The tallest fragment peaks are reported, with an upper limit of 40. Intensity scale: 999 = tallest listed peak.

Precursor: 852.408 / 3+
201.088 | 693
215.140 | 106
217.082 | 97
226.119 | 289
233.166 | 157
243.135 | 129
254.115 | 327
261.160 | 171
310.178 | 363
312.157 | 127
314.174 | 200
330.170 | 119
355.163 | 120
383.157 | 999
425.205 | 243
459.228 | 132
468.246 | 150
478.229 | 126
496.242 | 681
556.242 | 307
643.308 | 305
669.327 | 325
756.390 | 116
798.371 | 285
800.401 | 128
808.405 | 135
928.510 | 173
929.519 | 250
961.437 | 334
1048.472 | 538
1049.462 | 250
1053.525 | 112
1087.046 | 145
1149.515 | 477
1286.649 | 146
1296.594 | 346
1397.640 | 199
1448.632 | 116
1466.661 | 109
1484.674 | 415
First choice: (-17.03)-QAAELFLDTVSTFTSYELMDYK
Probability: 99%
Modifications: cyclisation to pyroglutamate on the N-terminus
Calculated monoisotopic mass: 2554.1825 Da
Matched intensity: 87%
Backbone bonds with an ion: 16 of 21
Protein: 26S proteasome non-ATPase regulatory subunit 6 (PSMD6, Q15008)
Protein positions: 196-217
Organism: Homo sapiens
Observed mass: 2554.202 Da
Order not fixed by the main ion series: Q1-A3, D8-V10, Y21-K22
Annotation:
internal-AE 201.088
internal-EL-CO 215.140
internal-DT 217.082
a3 226.119
internal-LF-CO 233.166
internal-EL 243.135
b3 254.115
internal-LF 261.160
y2 310.178
internal-LDT-H2O 312.157
internal-AEL 314.174
internal-LDT 330.170
a4 355.163
b4 383.157
y3 425.205
a5 468.246
b5-H2O 478.229
b5 496.242
y4 556.242
b6 643.308
y5 669.327
b7 756.390
y6 798.371
y7 961.437
y8 1048.472
b10-H2O 1053.525
y18 2+ 1087.046
y9 1149.515
y10 1296.594
y11 1397.640
y12-H2O 1466.661
y12 1484.674

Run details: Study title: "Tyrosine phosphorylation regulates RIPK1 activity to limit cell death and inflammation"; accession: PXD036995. Sample from Homo sapiens. Digestion was done with trypsin. MS2 spectra: HCD, acquired on Orbitrap Fusion.